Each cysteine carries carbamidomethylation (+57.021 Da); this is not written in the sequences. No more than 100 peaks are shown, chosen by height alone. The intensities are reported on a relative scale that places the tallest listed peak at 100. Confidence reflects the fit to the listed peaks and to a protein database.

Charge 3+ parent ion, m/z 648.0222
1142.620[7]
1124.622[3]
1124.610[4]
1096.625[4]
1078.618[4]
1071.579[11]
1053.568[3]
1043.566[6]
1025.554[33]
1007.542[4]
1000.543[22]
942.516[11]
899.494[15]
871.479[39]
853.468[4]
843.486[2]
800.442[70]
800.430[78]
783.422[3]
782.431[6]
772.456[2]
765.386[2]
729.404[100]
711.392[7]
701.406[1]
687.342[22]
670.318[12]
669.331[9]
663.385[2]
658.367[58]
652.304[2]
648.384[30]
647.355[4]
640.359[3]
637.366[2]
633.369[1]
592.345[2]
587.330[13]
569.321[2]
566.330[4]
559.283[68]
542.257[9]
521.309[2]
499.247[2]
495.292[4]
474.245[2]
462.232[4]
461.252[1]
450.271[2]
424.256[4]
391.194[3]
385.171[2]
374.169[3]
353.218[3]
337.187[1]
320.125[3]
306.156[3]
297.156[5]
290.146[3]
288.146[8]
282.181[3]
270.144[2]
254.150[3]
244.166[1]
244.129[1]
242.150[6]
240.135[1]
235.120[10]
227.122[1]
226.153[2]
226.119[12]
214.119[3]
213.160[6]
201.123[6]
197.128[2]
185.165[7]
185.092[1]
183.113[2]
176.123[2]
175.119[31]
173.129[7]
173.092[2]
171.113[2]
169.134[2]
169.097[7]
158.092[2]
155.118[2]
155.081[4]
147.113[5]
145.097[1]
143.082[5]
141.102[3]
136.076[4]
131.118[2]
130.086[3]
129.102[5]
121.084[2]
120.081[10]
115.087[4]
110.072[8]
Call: HPAPALAAAAATVLQPATDR 0.99
Mods: none
Monoisotopic mass: 1941.0432 Da
Share of listed intensity explained: 86%
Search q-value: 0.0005
Source protein: Nucleolar complex protein 4 homolog (LOC118262295, A0A2H1WWW0)
Location: 441-460
Observed mass: 1941.045 Da
Residues whose order the peaks leave open: H1-P2, P4-A5
Fragment assignments:
m/z 729.404: b(8)
m/z 800.430: y(7)
m/z 800.442: b(9)
m/z 559.283: y(5)
m/z 658.367: b(7)
m/z 871.479: b(10)
m/z 1025.554: b(12)-H2O
m/z 175.119: y(1)
m/z 687.342: y(6)
m/z 1000.543: y(9)
m/z 899.494: y(8)
m/z 587.330: b(6)
m/z 226.119: internal QP
m/z 670.318: y(6)-NH3
m/z 1071.579: y(10)
m/z 942.516: b(11)
m/z 235.120: b(2)
m/z 542.257: y(5)-NH3
m/z 669.331: y(6)-H2O
m/z 110.072: imm. H
m/z 288.146: b(3)-H2O
m/z 711.392: b(8)-H2O
m/z 173.129: internal TV-CO
m/z 169.097: internal PA
m/z 185.165: internal VL-CO
m/z 213.160: internal VL
m/z 782.431: b(9)-H2O
m/z 201.123: internal TV
m/z 1043.566: b(12)
m/z 242.150: internal LQ
m/z 297.156: internal QPA
m/z 143.082: internal AA
m/z 495.292: internal PALAAA
m/z 1124.610: y(11)-H2O
m/z 462.232: y(4)
m/z 853.468: b(10)-H2O
m/z 155.081: internal AT-H2O
m/z 115.087: internal AA-CO
m/z 424.256: internal PALAA
m/z 1053.568: y(10)-H2O
m/z 640.359: b(7)-H2O
m/z 353.218: internal APAL
m/z 306.156: b(3)
m/z 391.194: y(3)
m/z 214.119: internal AAA
m/z 282.181: internal PAL
m/z 374.169: y(3)-NH3
m/z 290.146: y(2)
m/z 141.102: internal PA-CO
m/z 1124.622: b(13)-H2O
m/z 521.309: internal PAPALA
m/z 385.171: internal PATD
m/z 158.092: y(1)-NH3
m/z 270.144: internal PAT
m/z 173.092: internal AT
m/z 569.321: b(6)-H2O
m/z 176.123: y(1)+i
m/z 474.245: b(5)
m/z 843.486: a(10)
m/z 183.113: internal TV-H2O
m/z 450.271: internal PAPAL
m/z 244.129: internal AAT
m/z 337.187: internal PAPA
m/z 145.097: internal AT-CO
m/z 240.135: internal APA
m/z 227.122: internal QP+i
m/z 701.406: a(8)

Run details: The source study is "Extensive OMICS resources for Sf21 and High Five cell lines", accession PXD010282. Organisms in this study: Spodoptera frugiperda and Trichoplusia ni. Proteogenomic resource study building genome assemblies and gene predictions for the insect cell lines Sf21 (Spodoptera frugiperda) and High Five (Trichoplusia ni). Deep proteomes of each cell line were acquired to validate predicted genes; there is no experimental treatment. Conditions of this sample: strain: Sf21; material: cells; extract: tryptic peptides, high pH reversed-phase prefractionated; method: MaxQuant Andromeda peak list, HCD FTMS. Protease: trypsin. Fragment m/z values are singly charged equivalents where a charge could be assigned, and as recorded otherwise.